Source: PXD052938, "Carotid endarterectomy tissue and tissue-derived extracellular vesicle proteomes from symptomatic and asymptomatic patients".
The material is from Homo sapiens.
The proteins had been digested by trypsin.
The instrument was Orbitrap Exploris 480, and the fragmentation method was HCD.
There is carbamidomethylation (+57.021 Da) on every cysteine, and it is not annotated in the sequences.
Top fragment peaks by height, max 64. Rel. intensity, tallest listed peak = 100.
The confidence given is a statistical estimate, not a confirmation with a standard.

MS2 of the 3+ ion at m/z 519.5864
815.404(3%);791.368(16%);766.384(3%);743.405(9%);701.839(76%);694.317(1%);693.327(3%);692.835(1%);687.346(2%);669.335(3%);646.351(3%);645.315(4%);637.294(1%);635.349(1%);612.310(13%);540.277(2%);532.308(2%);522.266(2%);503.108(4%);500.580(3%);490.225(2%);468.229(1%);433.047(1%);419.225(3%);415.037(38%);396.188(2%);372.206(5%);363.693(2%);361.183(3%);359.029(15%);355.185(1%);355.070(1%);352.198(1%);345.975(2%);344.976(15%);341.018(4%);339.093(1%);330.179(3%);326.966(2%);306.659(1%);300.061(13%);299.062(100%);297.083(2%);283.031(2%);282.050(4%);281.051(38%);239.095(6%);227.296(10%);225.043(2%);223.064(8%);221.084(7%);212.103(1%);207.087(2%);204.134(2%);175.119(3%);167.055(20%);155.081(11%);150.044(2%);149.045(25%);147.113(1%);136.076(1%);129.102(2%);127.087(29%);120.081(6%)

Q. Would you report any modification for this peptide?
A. Yes, list oxidation on P3.

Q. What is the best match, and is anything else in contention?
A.
1) GPP(+15.99)GLRGDPGFEGER (fairly high)

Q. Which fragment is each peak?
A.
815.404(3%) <?>;791.368(16%) <y7>;766.384(3%) <b8>;743.405(9%) <?>;701.839(76%) <y13++>;694.317(1%) <y6>;693.327(3%) <y13-NH3++>;692.835(1%) <y13-H2O++>;687.346(2%) <?>;669.335(3%) <?>;646.351(3%) <?>;645.315(4%) <y12++>;637.294(1%) <y5>;635.349(1%) <?>;612.310(13%) <internal P(+15.99)GLRGD>;540.277(2%) <?>;532.308(2%) <?>;522.266(2%) <?>;503.108(4%) <?>;500.580(3%) <y14+++>;490.225(2%) <y4>;468.229(1%) <y13+++>;433.047(1%) <?>;419.225(3%) <?>;415.037(38%) <?>;396.188(2%) <y7++>;372.206(5%) <?>;363.693(2%) <?>;361.183(3%) <y3>;359.029(15%) <?>;355.185(1%) <?>;355.070(1%) <?>;352.198(1%) <?>;345.975(2%) <?>;344.976(15%) <?>;341.018(4%) <?>;339.093(1%) <?>;330.179(3%) <?>;326.966(2%) <?>;306.659(1%) <?>;300.061(13%) <?>;299.062(100%) <?>;297.083(2%) <?>;283.031(2%) <?>;282.050(4%) <?>;281.051(38%) <?>;239.095(6%) <?>;227.296(10%) <?>;225.043(2%) <?>;223.064(8%) <?>;221.084(7%) <?>;212.103(1%) <?>;207.087(2%) <?>;204.134(2%) <?>;175.119(3%) <y1>;167.055(20%) <?>;155.081(11%) <b2>;150.044(2%) <?>;149.045(25%) <?>;147.113(1%) <?>;136.076(1%) <?>;129.102(2%) <?>;127.087(29%) <a2>;120.081(6%) <imm. F>